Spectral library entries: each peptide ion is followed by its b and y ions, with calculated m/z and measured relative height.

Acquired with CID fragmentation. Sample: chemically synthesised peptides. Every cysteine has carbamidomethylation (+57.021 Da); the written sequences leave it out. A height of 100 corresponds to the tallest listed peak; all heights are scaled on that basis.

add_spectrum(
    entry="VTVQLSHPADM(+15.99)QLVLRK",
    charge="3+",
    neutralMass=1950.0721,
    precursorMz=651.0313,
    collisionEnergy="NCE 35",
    ions=[(201.123, 5, "b2"), (300.192, 3, "b3"), (303.214, 2, "y2"), (416.298, 3, "y3"), (428.250, 5, "b4"), (452.276, 15, "y7^2+"), (467.261, 1, "b9^2+"), (509.789, 2, "y8^2+"), (515.366, 11, "y4"), (524.775, 4, "b10^2+"), (541.334, 7, "b5"), (545.308, 11, "y9^2+"), (593.834, 34, "y10^2+"), (598.292, 4, "b11^2+"), (628.366, 9, "b6"), (662.364, 18, "y11^2+"), (705.880, 81, "y12^2+"), (718.864, 4, "b13^2+"), (756.509, 4, "y6"), (762.422, 69, "y13^2+"), (765.425, 5, "b7"), (768.398, 2, "b14^2+"), (824.940, 2, "b15^2+"), (826.451, 73, "y14^2+"), (862.478, 2, "b8"), (875.985, 100, "y15^2+"), (902.991, 4, "b16^2+"), (903.544, 9, "y7"), (926.509, 21, "y16^2+"), (933.515, 2, "b9"), (1018.571, 1, "y8"), (1048.542, 4, "b10"), (1089.609, 1, "y9"), (1186.661, 4, "y10")]
)

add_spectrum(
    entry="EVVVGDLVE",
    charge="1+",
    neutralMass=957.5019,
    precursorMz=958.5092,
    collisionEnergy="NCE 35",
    ions=[(427.255, 1, "b4"), (484.277, 8, "b5"), (532.261, 2, "y5"), (599.304, 5, "b6"), (631.330, 21, "y6"), (712.388, 55, "b7"), (730.398, 9, "y7"), (811.456, 100, "b8"), (829.467, 1, "y8")]
)

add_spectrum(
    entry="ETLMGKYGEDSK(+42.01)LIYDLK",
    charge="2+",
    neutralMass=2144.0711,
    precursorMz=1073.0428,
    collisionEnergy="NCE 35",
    ions=[(344.182, 4, "b3"), (375.224, 13, "y3"), (475.222, 6, "b4"), (505.237, 6, "b9^2+"), (532.244, 5, "b5"), (538.287, 47, "y4"), (568.814, 1, "y9^2+"), (651.371, 31, "y5"), (660.339, 12, "b6"), (661.846, 4, "y11^2+"), (691.319, 3, "b12^2+"), (743.377, 5, "y12^2+"), (747.861, 8, "b13^2+"), (764.455, 28, "y6"), (804.403, 4, "b14^2+"), (807.425, 27, "y13^2+"), (823.402, 29, "b7"), (835.935, 33, "y14^2+"), (880.423, 10, "b8"), (885.935, 2, "b15^2+"), (901.456, 40, "y15^2+"), (934.561, 18, "y7"), (943.448, 8, "b16^2+"), (957.998, 40, "y16^2+"), (999.990, 17, "b17^2+"), (1008.522, 35, "y17^2+"), (1009.466, 48, "b9"), (1021.593, 92, "y8"), (1124.493, 47, "b10"), (1136.620, 39, "y9"), (1211.525, 6, "b11"), (1265.662, 16, "y10"), (1322.684, 90, "y11"), (1381.630, 17, "b12"), (1485.747, 100, "y12"), (1494.714, 15, "b13"), (1607.799, 36, "b14"), (1613.842, 14, "y13"), (1670.864, 22, "y14"), (1770.862, 12, "b15"), (1801.904, 5, "y15"), (1885.889, 39, "b16"), (1998.973, 3, "b17")]
)